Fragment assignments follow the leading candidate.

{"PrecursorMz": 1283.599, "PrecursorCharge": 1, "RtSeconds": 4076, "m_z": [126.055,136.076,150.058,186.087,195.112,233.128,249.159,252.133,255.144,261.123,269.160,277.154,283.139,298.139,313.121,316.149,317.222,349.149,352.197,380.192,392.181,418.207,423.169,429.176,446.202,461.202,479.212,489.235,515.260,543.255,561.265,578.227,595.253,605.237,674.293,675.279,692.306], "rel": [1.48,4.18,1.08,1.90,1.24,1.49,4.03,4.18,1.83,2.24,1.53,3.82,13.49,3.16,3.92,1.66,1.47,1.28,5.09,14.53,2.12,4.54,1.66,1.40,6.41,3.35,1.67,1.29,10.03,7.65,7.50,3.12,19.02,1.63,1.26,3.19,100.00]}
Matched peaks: 150.058 = y1 +M | 313.121 = y2 +Y | 595.253 = y5 +PGQ | 692.306 = y6 +P | 277.154 = b2 +YL | 392.181 = b3 +D | 479.212 = b4 +S | 423.169 = y3-H2O | 578.227 = y5-NH3 | 675.279 = y6-NH3 | 249.159 = a2 | 186.087 = internal GQ | 195.112 = internal PP | 252.133 = internal PPG | 283.139 = internal PGQ | 298.139 = internal LDS-H2O | 316.149 = internal LDS | 349.149 = internal GQY | 380.192 = internal PPGQ | 446.202 = internal PGQY | 543.255 = internal PPGQY | 136.076 = imm(Y)
Peptide matches: {"YLDSIPPGQYM": 0.99}
Modified residues: none
Monoisotopic mass: 1282.5904 Da
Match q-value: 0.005
Observed mass: 1282.592 Da

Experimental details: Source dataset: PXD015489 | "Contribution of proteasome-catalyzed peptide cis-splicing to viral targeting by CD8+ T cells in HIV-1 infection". The sample was obtained from Homo sapiens. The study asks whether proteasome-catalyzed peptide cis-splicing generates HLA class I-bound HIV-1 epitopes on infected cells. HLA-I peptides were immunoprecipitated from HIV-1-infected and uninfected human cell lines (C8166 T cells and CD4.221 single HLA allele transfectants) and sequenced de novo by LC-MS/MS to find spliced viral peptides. Sample conditions: strain: C8166; material: T cell line cells; treatment: uninfected; extract: HLA class I-bound peptides (W6/32 immunoprecipitation). There was no protease digestion in this experiment. Mass spectrometer: Orbitrap Fusion Lumos.